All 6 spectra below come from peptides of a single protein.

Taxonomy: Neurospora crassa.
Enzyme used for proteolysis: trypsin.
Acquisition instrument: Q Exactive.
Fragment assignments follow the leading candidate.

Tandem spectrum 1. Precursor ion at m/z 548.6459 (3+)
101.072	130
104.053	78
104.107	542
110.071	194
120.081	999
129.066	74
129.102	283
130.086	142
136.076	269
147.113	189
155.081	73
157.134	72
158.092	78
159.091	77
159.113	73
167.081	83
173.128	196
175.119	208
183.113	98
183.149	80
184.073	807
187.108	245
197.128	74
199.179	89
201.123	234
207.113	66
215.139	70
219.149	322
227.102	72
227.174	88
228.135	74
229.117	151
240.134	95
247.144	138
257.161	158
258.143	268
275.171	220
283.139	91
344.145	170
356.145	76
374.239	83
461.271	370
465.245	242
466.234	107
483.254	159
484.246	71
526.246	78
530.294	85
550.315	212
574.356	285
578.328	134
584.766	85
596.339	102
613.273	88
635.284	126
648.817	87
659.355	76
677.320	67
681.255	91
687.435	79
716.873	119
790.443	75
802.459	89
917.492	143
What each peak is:
147.113 → y1
275.171 → y2
374.239 → y3
461.271 → y4
574.356 → y5
687.435 → y6
802.459 → y7
917.492 → y8
129.102 → y1-H2O
130.086 → y1-NH3
257.161 → y2-H2O
258.143 → y2-NH3
283.139 → b3-H2O
483.254 → b5-H2O
596.339 → b6-H2O
101.072 → a1
344.145 → int LDD
Peptide: QATISILDDLISVQK
Assignment confidence: very strong, 99%
Alternative assignments: nothing close

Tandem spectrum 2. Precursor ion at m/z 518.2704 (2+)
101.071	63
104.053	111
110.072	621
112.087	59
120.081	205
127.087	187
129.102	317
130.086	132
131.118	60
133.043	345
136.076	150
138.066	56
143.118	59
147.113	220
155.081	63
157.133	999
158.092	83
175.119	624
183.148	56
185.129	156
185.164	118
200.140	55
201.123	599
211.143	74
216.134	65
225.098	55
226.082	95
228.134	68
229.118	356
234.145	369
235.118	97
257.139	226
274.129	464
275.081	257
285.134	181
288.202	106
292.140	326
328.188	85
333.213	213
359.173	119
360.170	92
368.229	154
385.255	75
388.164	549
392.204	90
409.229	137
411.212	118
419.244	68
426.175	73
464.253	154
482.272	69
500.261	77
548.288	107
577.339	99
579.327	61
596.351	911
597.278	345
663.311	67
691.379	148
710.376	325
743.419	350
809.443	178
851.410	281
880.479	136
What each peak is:
147.113 → y1
234.145 → y2
333.213 → y3
464.253 → y4
577.339 → y5
691.379 → y6
851.410 → y7
185.129 → b2
129.102 → y1-H2O
130.086 → y1-NH3
216.134 → y2-H2O
157.133 → a2
359.173 → int NLM
388.164 → int LC[Carbamidomethyl]N
104.053 → immonium M
133.043 → immonium C(cam)
Peptide: ALC[Carbamidomethyl]NLMVSK
Assignment confidence: very strong, 99%
Alternative assignments: nothing close

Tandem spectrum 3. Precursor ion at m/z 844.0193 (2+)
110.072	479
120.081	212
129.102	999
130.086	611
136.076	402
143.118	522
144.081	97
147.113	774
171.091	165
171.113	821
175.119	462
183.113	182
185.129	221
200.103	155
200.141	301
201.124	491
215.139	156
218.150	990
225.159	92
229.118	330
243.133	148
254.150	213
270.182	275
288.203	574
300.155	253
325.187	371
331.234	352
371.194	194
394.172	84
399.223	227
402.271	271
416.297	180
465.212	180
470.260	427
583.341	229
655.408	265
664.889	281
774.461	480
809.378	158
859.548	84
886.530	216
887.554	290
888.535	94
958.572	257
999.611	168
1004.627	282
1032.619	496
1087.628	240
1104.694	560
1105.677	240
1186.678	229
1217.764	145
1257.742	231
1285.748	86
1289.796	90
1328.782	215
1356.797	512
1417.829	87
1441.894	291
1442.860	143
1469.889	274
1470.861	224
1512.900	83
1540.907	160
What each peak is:
147.113 → y1
218.150 → y2
331.234 → y3
402.271 → y4
655.408 → y7
1104.694 → y11
1217.764 → y12
1417.829 → y14
171.113 → b2
270.182 → b3
399.223 → b4
470.260 → b5
583.341 → b6
1032.619 → b10
1186.678 → b12
1285.748 → b13
1356.797 → b14
1469.889 → b15
1540.907 → b16
129.102 → y1-H2O
130.086 → y1-NH3
200.141 → y2-H2O
201.124 → y2-NH3
143.118 → a2
1004.627 → a10
1441.894 → a15
185.129 → int AL
229.118 → int VE
254.150 → int VPG
300.155 → int VEA
325.187 → int PGVA
Peptide: AVVEALPRPVPGVALAK
Assignment confidence: very strong, 99%
Alternative assignments: nothing close

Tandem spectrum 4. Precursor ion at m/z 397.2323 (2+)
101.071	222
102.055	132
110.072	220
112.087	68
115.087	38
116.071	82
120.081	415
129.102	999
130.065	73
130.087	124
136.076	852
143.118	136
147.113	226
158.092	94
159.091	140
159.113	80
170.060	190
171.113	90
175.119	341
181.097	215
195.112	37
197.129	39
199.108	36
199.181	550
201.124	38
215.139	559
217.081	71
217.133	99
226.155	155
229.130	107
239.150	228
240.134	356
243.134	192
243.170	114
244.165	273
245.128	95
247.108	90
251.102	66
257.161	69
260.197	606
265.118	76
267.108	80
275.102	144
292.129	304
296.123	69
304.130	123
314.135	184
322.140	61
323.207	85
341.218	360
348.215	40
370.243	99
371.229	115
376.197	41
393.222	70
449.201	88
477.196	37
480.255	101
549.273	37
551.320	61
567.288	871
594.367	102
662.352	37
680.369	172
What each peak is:
175.119 → y1
393.222 → y3
480.255 → y4
567.288 → y5
680.369 → y6
158.092 → y1-NH3
229.130 → y2-NH3
376.197 → y3-NH3
549.273 → y5-H2O
662.352 → y6-H2O
199.181 → a2
304.130 → int SSF-H2O
322.140 → int SSF
112.087 → immonium R-NH3
120.081 → immonium F
Peptide: LISSFAR
Assignment confidence: very strong, 99%
Alternative assignments: nothing close

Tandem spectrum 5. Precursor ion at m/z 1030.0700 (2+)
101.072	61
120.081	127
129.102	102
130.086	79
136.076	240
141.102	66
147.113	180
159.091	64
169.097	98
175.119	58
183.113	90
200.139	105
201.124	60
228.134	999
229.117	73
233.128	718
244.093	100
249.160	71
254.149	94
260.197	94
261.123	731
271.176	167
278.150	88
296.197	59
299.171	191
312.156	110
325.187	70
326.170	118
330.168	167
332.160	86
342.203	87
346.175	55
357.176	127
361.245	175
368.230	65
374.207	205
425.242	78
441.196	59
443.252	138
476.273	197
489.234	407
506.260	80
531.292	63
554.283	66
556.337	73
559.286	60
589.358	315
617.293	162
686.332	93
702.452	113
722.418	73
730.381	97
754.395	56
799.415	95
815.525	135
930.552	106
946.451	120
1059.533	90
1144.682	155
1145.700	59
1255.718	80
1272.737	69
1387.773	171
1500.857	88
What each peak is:
147.113 → y1
260.197 → y2
361.245 → y3
476.273 → y4
589.358 → y5
815.525 → y7
930.552 → y8
1144.682 → y10
1272.737 → y11
1387.773 → y12
1500.857 → y13
228.134 → b3
299.171 → b4
559.286 → b6
129.102 → y1-H2O
130.086 → y1-NH3
1255.718 → y11-NH3
200.139 → a3
271.176 → a4
531.292 → a6
312.156 → int ITD-H2O
330.168 → int ITD
332.160 → int APY
342.203 → int DLI
357.176 → int LDQ
374.207 → int PYL
443.252 → int ITDL
489.234 → int PYLD
617.293 → int PYLDQ
730.381 → int PYLDQI
101.072 → immonium Q
136.076 → immonium Y
Peptide: GGLAPYLDQITDLILDTIK
Assignment confidence: very strong, 99%
Alternative assignments: nothing close

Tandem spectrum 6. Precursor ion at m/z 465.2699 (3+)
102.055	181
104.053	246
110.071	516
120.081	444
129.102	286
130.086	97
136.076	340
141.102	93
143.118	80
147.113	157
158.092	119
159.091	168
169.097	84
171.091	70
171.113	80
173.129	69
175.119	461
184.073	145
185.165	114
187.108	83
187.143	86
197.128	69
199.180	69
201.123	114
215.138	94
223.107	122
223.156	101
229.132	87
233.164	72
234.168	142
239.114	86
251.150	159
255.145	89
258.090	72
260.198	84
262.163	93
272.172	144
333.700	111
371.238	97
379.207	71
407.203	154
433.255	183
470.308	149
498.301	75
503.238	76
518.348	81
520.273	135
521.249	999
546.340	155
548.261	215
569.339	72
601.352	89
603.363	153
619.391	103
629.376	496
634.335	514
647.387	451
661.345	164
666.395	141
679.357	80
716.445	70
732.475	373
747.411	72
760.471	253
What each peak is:
175.119 → y1
521.249 → y5
634.335 → y6
747.411 → y7
433.255 → b3
546.340 → b4
647.387 → b5
760.471 → b6
158.092 → y1-NH3
229.132 → y2-NH3
503.238 → y5-H2O
629.376 → b5-H2O
518.348 → a4
619.391 → a5
732.475 → a6
143.118 → int LG-CO
171.113 → int LG
187.143 → int IT-CO
197.128 → int IT-H2O
215.138 → int IT
104.053 → immonium M
136.076 → immonium Y
Peptide: RLYITILGSMAR
Assignment confidence: very strong, 99%
Alternative assignments: nothing close

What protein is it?
Cullin binding protein CanA (NCU08875, V5IKW9).

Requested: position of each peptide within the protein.
AVVEALPRPVPGVALAK (120-136), RLYITILGSMAR (257-268), QATISILDDLISVQK (543-557), GGLAPYLDQITDLILDTIK (558-576), LISSFAR (608-614), ALCNLMVSK (1225-1233).

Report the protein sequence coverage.
79/1348 residues (6%).